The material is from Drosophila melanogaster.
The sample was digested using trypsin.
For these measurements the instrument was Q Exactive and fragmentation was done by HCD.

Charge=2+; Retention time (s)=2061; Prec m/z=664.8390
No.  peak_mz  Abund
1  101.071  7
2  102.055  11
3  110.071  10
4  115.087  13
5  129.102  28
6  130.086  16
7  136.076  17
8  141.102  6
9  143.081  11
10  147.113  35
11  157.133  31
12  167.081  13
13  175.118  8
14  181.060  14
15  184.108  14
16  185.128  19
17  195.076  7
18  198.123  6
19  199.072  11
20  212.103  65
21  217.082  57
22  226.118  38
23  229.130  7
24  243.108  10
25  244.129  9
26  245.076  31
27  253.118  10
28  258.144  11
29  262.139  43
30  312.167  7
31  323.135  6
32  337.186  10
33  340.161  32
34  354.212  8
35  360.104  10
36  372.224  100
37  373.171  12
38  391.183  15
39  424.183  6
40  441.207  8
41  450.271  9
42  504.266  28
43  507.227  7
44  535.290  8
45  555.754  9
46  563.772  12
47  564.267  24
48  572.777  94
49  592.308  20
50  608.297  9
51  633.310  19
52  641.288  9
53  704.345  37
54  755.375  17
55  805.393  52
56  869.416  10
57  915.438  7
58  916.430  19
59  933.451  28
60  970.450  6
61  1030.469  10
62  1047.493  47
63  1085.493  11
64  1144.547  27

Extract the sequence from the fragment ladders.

In neutral form, the 2+ precursor at m/z 664.8390 has a mass of 1327.663 Da.

The y series goes from the C-terminus, and its starting value is water plus a proton (19.018):
y1 147.113: +128.095 = K
y2 262.139: +115.026 = D
y3 391.183: +129.044 = E
y4 504.266: +113.083 = L/I
y5 633.310: +129.044 = E
y6 704.345: +71.035 = A
y7 805.393: +101.048 = T
y8 933.451: +128.058 = Q
y9 1047.493: +114.042 = N
y10 1144.547: +97.054 = P
Step from the last y ion to MH+: 184.12 = perhaps A + L/I (order unknown)

These singly charged ions give only part of the sequence: (184.12 Da)PNQTAELEDK. L is written for L/I.

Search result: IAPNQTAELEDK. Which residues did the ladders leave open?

IA accounts for the 184.12 gap (calc. 184.121).
The peptide's calculated mass is 1327.662 Da.

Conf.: 99%
Fragment matches:
572.777 → y10++
212.103 → PN internal
217.082 → ED-CO internal
805.393 → y7
1047.493 → y9
262.139 → y2
704.345 → y6
147.113 → y1
340.161 → PNQ internal
157.133 → a2
245.076 → ED internal
504.266 → y4
129.102 → y1-H2O
933.451 → y8
1144.547 → y10
564.267 → y10-NH3++
916.430 → y8-NH3
633.310 → y5
185.128 → b2
130.086 → y1-NH3
391.183 → y3
184.108 → PN-CO internal
373.171 → y3-H2O
563.772 → y10-H2O++
102.055 → imm. E
1030.469 → y9-NH3
243.108 → NQ internal
641.288 → PNQTAE internal
244.129 → y2-H2O
608.297 → y11++
441.207 → PNQT internal
101.071 → imm. Q
915.438 → y8-H2O